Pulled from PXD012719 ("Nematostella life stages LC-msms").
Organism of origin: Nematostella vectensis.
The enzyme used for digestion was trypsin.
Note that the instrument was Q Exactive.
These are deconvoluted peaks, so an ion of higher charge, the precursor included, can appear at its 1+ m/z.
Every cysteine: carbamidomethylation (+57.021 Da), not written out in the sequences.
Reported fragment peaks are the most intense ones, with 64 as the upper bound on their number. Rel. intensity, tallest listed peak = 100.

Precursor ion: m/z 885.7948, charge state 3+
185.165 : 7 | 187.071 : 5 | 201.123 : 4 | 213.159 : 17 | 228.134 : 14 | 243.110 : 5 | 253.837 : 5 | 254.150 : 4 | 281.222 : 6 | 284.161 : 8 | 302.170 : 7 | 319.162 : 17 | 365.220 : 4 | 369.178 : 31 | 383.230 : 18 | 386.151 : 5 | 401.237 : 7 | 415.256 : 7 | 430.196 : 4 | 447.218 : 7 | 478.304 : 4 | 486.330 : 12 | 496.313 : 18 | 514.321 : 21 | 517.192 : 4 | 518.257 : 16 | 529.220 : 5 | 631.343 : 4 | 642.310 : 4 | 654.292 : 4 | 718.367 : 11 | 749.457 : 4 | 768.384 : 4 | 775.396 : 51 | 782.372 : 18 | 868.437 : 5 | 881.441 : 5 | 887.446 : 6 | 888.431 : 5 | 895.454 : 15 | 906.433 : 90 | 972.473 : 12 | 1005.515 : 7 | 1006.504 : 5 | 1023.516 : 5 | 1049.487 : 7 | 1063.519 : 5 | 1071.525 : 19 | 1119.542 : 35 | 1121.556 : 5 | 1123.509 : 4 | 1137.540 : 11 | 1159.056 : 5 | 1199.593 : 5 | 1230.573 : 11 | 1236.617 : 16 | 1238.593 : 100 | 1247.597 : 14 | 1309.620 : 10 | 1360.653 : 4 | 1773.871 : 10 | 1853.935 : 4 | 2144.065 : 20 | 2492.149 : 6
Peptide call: VLSTLPGVDPSSAAIQNVMGSLAQGDK (confident, 99%)
Mods: none | Precursor error: +1.5 ppm | Bonds covered: 14 of 26 | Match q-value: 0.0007 | Protein: 26S proteasome non-ATPase regulatory subunit 4 (NEMVEDRAFT_v1g236108, A7SYY2) | Position in protein: 352-378 | Taxon: Nematostella vectensis | Neutral mass: 2654.363 Da | Order not shown by the fragments: V1-L2, S3-T4, P6-D9, P10-I15, G25-K27
Ions assigned:
185.17,a2
201.12,int. LS
213.16,b2
243.11,int. QN
254.15,int. PGV
284.16,int. LST-18
302.17,int. LST
319.16,y3
369.18,int. PGVD
383.23,b4-18
401.24,b4
415.26,int. LSTL
430.20,y4-17
447.22,y4
486.33,a5
496.31,b5-18
514.32,b5
518.26,y5
631.34,y6
718.37,y7
749.46,b8-18
775.40,y8
887.45,y18^2+
888.43,y9-18
906.43,y9
1005.52,y10
1071.53,y22^2+
1119.54,y11
1230.57,y12-17
1247.60,y12
1773.87,y18